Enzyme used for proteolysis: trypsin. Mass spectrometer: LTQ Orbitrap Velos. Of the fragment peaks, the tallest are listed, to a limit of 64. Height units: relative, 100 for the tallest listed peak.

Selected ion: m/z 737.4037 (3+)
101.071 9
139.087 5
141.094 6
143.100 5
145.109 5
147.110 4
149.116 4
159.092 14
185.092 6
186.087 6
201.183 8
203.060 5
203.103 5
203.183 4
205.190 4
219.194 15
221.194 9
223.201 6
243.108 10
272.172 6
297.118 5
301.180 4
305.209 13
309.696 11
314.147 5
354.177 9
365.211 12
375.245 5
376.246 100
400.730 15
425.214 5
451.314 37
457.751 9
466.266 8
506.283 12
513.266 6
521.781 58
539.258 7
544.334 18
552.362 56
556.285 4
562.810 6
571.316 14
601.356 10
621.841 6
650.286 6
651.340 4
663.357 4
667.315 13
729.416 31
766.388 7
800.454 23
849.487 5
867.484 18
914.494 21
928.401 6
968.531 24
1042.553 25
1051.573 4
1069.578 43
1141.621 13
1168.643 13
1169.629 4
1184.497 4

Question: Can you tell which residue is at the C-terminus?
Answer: It is lysine (K).

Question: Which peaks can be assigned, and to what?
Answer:
m/z 451.314: y1
m/z 552.362: y2
m/z 867.484: y4
m/z 968.531: y5
m/z 1069.578: y6
m/z 1168.643: y7
m/z 376.246: b1
m/z 544.334: b3
m/z 601.356: b4
m/z 729.416: b5
m/z 800.454: b6
m/z 914.494: b7
m/z 1042.553: b8
m/z 1141.621: b9
m/z 1051.573: y6-H2O
m/z 185.092: internal-TT-H2O
m/z 186.087: internal-GQ
m/z 203.103: internal-TT
m/z 243.108: internal-NQ
m/z 354.177: internal-PAGQ
m/z 425.214: internal-PAGQA
m/z 539.258: internal-PAGQAN
m/z 101.071: imm(Q)
m/z 159.092: imm(W)
m/z 305.209: tag ion

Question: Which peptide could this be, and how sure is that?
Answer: [iTRAQ8plex]-APAGQANQVTTEWTK[iTRAQ8plex]
Assignment confidence: 0.99

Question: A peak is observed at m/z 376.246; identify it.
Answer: The annotation at m/z 376.246 is b1, which stands for the first residue (A), charge 1+.